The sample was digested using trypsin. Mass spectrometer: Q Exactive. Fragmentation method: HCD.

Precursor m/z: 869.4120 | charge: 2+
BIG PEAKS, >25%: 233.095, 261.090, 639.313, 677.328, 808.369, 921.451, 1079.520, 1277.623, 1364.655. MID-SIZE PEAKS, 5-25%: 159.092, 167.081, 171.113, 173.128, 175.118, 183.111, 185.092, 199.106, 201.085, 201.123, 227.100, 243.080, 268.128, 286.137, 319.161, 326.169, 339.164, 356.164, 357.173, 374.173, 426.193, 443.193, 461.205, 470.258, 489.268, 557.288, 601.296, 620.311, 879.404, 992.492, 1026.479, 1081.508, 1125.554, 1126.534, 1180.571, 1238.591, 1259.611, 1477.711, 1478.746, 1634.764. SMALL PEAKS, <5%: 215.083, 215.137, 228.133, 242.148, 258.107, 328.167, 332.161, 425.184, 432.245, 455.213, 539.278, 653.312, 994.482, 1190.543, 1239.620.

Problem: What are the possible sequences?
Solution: EMLSPTSAIMGMGLGDK (99%)

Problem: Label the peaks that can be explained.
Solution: 167.081 [internal SP-H2O], 171.113 [internal GL], 173.128 [internal LS-CO], 183.111 [internal LS-H2O], 185.092 [internal SP], 199.106 [internal PT], 201.123 [internal LS], 228.133 [internal GLG], 233.095 [a2], 243.080 [b2-H2O], 261.090 [b2], 268.128 [internal SPT-H2O], 286.137 [internal SPT], 319.161 [y3], 332.161 [internal MLS], 356.164 [b3-H2O], 374.173 [b3], 432.245 [y4], 443.193 [b4-H2O], 461.205 [b4], 470.258 [internal PTSAI], 489.268 [y5], 601.296 [internal PTSAIM], 620.311 [y6], 639.313 [y13(2+)], 677.328 [y7], 808.369 [y8], 921.451 [y9], 992.492 [y10], 1079.520 [y11], 1180.571 [y12], 1259.611 [y13-H2O], 1277.623 [y13], 1364.655 [y14]

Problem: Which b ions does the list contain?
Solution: b2, b3 and b4.